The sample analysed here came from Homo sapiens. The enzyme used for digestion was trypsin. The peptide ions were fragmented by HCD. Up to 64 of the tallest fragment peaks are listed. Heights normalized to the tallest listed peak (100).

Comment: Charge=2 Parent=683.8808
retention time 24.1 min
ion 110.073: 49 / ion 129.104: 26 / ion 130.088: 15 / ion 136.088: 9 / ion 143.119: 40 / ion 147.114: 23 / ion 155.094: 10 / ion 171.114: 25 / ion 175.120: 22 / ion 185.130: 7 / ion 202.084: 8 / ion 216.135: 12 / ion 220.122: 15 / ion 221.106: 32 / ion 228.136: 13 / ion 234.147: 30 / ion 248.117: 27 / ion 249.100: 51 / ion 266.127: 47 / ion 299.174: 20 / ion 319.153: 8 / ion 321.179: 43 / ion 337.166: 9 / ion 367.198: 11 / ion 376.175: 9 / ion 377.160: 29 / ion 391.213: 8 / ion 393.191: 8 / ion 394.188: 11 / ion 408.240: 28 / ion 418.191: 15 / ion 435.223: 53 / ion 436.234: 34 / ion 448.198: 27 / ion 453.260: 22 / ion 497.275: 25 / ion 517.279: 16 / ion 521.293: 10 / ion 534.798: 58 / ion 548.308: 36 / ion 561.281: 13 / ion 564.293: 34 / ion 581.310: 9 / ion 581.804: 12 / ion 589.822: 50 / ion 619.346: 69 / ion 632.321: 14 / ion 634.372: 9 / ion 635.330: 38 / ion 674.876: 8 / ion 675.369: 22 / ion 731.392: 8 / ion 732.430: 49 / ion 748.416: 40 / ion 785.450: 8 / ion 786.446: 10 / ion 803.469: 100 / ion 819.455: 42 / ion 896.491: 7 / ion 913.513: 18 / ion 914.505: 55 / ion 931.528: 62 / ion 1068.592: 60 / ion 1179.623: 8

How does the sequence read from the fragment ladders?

Taking the precursor at m/z 683.8808 with its charge of 2+, we get a neutral mass of 1365.747 Da.

y series (read from the C-terminus; start 19.018, water plus a proton):
y1 147.114: +128.096 = K
y2 234.147: +87.033 = S
y3 321.179: +87.032 = S
y4 435.223: +114.044 = N
y5 548.308: +113.085 = L/I
y6 619.346: +71.038 = A
y7 732.430: +113.084 = L/I
y8 803.469: +71.039 = A
y9 931.528: +128.059 = Q
y10 1068.592: +137.064 = H
Taking the last y ion from MH+ leaves 298.16 = a gap, not read here

b ladder from the N-terminus, baseline proton = 1.007:
b2 171.114: +170.107 = a mass that would fit A + V, or G + L/I
b3 299.174: +128.060 = Q
b4 436.234: +137.060 = H
b5 564.293: +128.059 = Q
b6 635.330: +71.037 = A
b7 748.416: +113.086 = L/I
b8 819.455: +71.039 = A

Together the steps give [170.107]QHQALALNSSK, with each open stretch written as its mass. L stands for leucine or isoleucine, which have the same mass.

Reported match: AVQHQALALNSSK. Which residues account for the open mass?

The gap of 170.107 is AV, calculated 170.106.
Calculated mass 1365.736 Da; observed 1365.747 Da.

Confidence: 0.99
Labelled peaks: 110.073 (Imm-H), 129.104 (y(1)-H2O), 130.088 (y(1)-NH3), 143.119 (a(2)), 147.114 (y(1)), 171.114 (b(2)), 185.130 (internal AL), 202.084 (internal NS), 216.135 (y(2)-H2O), 228.136 (internal VQ), 234.147 (y(2)), 266.127 (internal QH), 299.174 (b(3)), 321.179 (y(3)), 337.166 (internal HQA), 394.188 (internal QHQ), 408.240 (a(4)), 435.223 (y(4)), 436.234 (b(4)), 534.798 (y(10)++), 548.308 (y(5)), 564.293 (b(5)), 589.822 (y(11)-H2O++), 619.346 (y(6)), 635.330 (b(6)), 674.876 (precursor-H2O++), 675.369 (precursor-NH3++), 731.392 (b(7)-NH3), 732.430 (y(7)), 748.416 (b(7)), 786.446 (y(8)-NH3), 803.469 (y(8)), 819.455 (b(8)), 913.513 (y(9)-H2O), 914.505 (y(9)-NH3), 931.528 (y(9)), 1068.592 (y(10)), 1179.623 (y(11)-NH3)